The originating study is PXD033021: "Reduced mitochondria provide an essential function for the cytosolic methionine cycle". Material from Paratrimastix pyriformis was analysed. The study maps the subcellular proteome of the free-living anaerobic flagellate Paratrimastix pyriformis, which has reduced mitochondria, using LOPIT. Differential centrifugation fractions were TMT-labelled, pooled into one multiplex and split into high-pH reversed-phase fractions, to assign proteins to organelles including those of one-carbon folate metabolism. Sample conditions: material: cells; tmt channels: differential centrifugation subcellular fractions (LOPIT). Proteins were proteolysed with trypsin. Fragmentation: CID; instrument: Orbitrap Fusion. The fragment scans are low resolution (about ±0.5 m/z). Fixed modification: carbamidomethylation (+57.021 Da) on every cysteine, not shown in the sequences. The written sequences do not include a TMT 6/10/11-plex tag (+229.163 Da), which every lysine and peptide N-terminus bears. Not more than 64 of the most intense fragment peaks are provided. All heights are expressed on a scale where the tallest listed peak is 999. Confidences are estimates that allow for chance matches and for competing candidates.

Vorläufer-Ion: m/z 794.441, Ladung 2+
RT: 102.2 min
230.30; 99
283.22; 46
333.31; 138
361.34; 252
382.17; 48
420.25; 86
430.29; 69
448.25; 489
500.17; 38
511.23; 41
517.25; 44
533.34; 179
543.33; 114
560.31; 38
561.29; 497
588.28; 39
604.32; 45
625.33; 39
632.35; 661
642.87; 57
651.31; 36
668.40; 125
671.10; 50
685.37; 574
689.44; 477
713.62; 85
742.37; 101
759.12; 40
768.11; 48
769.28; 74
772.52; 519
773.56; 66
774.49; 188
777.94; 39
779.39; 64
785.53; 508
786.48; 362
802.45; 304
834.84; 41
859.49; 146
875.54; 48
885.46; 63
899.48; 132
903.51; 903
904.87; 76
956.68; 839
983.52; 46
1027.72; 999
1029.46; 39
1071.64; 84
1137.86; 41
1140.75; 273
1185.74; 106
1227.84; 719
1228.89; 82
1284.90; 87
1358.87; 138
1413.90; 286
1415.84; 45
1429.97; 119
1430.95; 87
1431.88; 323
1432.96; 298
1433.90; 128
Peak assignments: 517.25 y4+, 588.28 y5+, 685.37 y6+, 786.48 y7+, 899.48 y8+, 956.68 y9+, 1027.72 y10+, 1140.75 y11+, 1227.84 y12+, 361.34 b1+, 448.25 b2+, 561.29 b3+, 632.35 b4+, 689.44 b5+, 802.45 b6+, 903.51 b7+, 1071.64 b9+, 1185.74 b10+, 1284.90 b11+, 1413.90 b12+, 500.17 y4-NH3+, 668.40 y6-NH3+, 430.29 b2-H2O+, 543.33 b3-H2O+, 885.46 b7-H2O+, 333.31 a1+, 420.25 a2+, 533.34 a3+, 604.32 a4+, 774.49 a6+, 875.54 a7+, 785.53 prec-H2O++, 1228.89 y12+ 13C
Peptide: MSIAGLTPANVER
Conf.: high, 99%
Also possible: none
Modifications: only the fixed ones
Molecular formula: C65[13C]4H119N18[15N]O21S
Monoisotopic mass: 1586.8653 Da
Bond coverage: 12 of 12
Protein's organism: Paratrimastix pyriformis